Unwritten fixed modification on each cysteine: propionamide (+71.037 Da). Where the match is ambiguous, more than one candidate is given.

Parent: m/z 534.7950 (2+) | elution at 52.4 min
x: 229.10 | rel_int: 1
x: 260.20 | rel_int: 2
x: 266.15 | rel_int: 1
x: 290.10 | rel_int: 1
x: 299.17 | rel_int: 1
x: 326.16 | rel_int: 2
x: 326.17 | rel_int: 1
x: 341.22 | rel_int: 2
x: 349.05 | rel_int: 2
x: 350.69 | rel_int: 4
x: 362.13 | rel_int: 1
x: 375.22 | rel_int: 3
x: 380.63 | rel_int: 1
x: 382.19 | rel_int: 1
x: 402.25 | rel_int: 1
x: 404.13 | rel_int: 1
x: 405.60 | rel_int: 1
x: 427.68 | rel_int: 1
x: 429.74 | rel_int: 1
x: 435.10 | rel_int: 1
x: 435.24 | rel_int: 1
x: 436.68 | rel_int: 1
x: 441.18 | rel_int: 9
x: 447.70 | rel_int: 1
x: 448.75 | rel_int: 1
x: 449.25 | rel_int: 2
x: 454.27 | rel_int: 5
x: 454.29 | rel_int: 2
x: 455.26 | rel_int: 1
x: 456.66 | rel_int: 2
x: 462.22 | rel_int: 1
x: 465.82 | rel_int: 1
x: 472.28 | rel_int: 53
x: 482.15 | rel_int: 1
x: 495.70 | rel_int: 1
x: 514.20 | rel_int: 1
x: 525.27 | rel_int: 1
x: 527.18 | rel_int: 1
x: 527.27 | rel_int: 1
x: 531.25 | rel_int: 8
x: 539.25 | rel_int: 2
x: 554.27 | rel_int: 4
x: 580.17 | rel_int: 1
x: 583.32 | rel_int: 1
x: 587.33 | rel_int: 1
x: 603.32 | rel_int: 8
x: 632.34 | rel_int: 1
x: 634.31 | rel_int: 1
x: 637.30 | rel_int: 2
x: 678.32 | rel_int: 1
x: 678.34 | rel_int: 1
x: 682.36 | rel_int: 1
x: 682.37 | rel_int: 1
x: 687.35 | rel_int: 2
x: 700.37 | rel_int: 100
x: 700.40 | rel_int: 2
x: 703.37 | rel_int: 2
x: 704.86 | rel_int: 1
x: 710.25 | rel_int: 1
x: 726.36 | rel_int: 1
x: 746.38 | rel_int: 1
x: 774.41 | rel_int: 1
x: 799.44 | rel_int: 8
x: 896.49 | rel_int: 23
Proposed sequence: TAPVPMPDLK - confident
Molecular formula: C48H81N11O14S | Mass error: +6.5 ppm | Matched intensity: 76% | Cleavages seen: 7 of 9 | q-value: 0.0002 | Source protein: Microtubule-associated protein tau (MAPT, P10636) | Species: Homo sapiens | Precursor neutral mass: 1067.575 Da
Annotated peaks:
x: 229.10 | rel_int: 1 | ion: int(PM)
x: 260.20 | rel_int: 2 | ion: y2
x: 266.15 | rel_int: 1 | ion: unassigned
x: 290.10 | rel_int: 1 | ion: unassigned
x: 299.17 | rel_int: 1 | ion: unassigned
x: 326.16 | rel_int: 2 | ion: unassigned
x: 326.17 | rel_int: 1 | ion: int(PDL)
x: 341.22 | rel_int: 2 | ion: unassigned
x: 349.05 | rel_int: 2 | ion: unassigned
x: 350.69 | rel_int: 4 | ion: y6++
x: 362.13 | rel_int: 1 | ion: unassigned
x: 375.22 | rel_int: 3 | ion: y3
x: 380.63 | rel_int: 1 | ion: unassigned
x: 382.19 | rel_int: 1 | ion: unassigned
x: 402.25 | rel_int: 1 | ion: unassigned
x: 404.13 | rel_int: 1 | ion: unassigned
x: 405.60 | rel_int: 1 | ion: unassigned
x: 427.68 | rel_int: 1 | ion: unassigned
x: 429.74 | rel_int: 1 | ion: unassigned
x: 435.10 | rel_int: 1 | ion: unassigned
x: 435.24 | rel_int: 1 | ion: unassigned
x: 436.68 | rel_int: 1 | ion: unassigned
x: 441.18 | rel_int: 9 | ion: int(PMPD)
x: 447.70 | rel_int: 1 | ion: unassigned
x: 448.75 | rel_int: 1 | ion: y8++
x: 449.25 | rel_int: 2 | ion: unassigned
x: 454.27 | rel_int: 5 | ion: y4-H2O
x: 454.29 | rel_int: 2 | ion: unassigned
x: 455.26 | rel_int: 1 | ion: unassigned
x: 456.66 | rel_int: 2 | ion: unassigned
x: 462.22 | rel_int: 1 | ion: unassigned
x: 465.82 | rel_int: 1 | ion: unassigned
x: 472.28 | rel_int: 53 | ion: y4
x: 482.15 | rel_int: 1 | ion: unassigned
x: 495.70 | rel_int: 1 | ion: unassigned
x: 514.20 | rel_int: 1 | ion: unassigned
x: 525.27 | rel_int: 1 | ion: unassigned
x: 527.18 | rel_int: 1 | ion: unassigned
x: 527.27 | rel_int: 1 | ion: unassigned
x: 531.25 | rel_int: 8 | ion: unassigned
x: 539.25 | rel_int: 2 | ion: unassigned
x: 554.27 | rel_int: 4 | ion: int(PMPDL)
x: 580.17 | rel_int: 1 | ion: unassigned
x: 583.32 | rel_int: 1 | ion: unassigned
x: 587.33 | rel_int: 1 | ion: unassigned
x: 603.32 | rel_int: 8 | ion: y5
x: 632.34 | rel_int: 1 | ion: unassigned
x: 634.31 | rel_int: 1 | ion: unassigned
x: 637.30 | rel_int: 2 | ion: int(PVPMPD)
x: 678.32 | rel_int: 1 | ion: unassigned
x: 678.34 | rel_int: 1 | ion: unassigned
x: 682.36 | rel_int: 1 | ion: y6-H2O
x: 682.37 | rel_int: 1 | ion: unassigned
x: 687.35 | rel_int: 2 | ion: unassigned
x: 700.37 | rel_int: 100 | ion: y6
x: 700.40 | rel_int: 2 | ion: unassigned
x: 703.37 | rel_int: 2 | ion: unassigned
x: 704.86 | rel_int: 1 | ion: unassigned
x: 710.25 | rel_int: 1 | ion: unassigned
x: 726.36 | rel_int: 1 | ion: unassigned
x: 746.38 | rel_int: 1 | ion: unassigned
x: 774.41 | rel_int: 1 | ion: unassigned
x: 799.44 | rel_int: 8 | ion: y7
x: 896.49 | rel_int: 23 | ion: y8

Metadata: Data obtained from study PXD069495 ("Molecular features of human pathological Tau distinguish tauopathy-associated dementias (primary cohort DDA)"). Sample source (organism): Homo sapiens. Sample details: material: cerebral cortex; clinical group: Alzheimer disease; extract: sarkosyl-insoluble fraction. The digesting enzyme was trypsin. Tandem mass spectra were obtained on timsTOF Pro.